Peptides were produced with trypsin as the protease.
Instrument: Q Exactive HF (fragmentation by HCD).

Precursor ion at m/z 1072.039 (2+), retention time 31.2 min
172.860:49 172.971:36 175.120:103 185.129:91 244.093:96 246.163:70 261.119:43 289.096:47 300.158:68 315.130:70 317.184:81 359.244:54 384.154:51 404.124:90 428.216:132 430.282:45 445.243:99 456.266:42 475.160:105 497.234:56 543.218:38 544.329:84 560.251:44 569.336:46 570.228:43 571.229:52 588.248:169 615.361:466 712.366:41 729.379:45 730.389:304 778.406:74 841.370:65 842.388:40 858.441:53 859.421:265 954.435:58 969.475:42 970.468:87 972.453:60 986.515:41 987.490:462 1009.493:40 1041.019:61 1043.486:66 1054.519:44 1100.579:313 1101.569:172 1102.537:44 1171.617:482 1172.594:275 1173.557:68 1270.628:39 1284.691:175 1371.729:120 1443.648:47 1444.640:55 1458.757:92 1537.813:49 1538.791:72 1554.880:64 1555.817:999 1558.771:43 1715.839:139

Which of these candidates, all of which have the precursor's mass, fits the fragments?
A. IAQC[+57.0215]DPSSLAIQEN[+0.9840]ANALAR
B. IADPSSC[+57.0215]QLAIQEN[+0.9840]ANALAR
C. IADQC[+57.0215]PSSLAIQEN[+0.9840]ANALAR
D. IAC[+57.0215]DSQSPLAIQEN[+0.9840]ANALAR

The answer is C.

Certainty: 99%
Interpreted peaks: y15+ (1555.817); y11+ (1171.617); y6+ (615.361); y9+ (987.490); y10+ (1100.579); y7+ (730.389); y8+ (859.421); y12+ (1284.691); b5+ (588.248); y16+ (1715.839); b4+ (428.216); y13+ (1371.729); int(ADQC[+57.0215]) (475.160); y1+ (175.120); int(DQ) (244.093); y14+ (1458.757); b2+ (185.129); int(DQC[+57.0215]) (404.124); y9-NH3+ (970.468); y5+ (544.329); y15++ (778.406); y15-NH3+ (1538.791); int(ADQ) (315.130); b3+ (300.158); b10+ (1043.486); b8-H2O+ (841.370); b9+ (972.453); b9-H2O+ (954.435); y3+ (359.244); y16++ (858.441); b5-NH3+ (571.229); y15-H2O+ (1537.813); int(QC[+57.0215]) (289.096); int(PSSLAI) (569.336); y4+ (430.282); a5+ (560.251); b5-H2O+ (570.228); y9-H2O+ (969.475)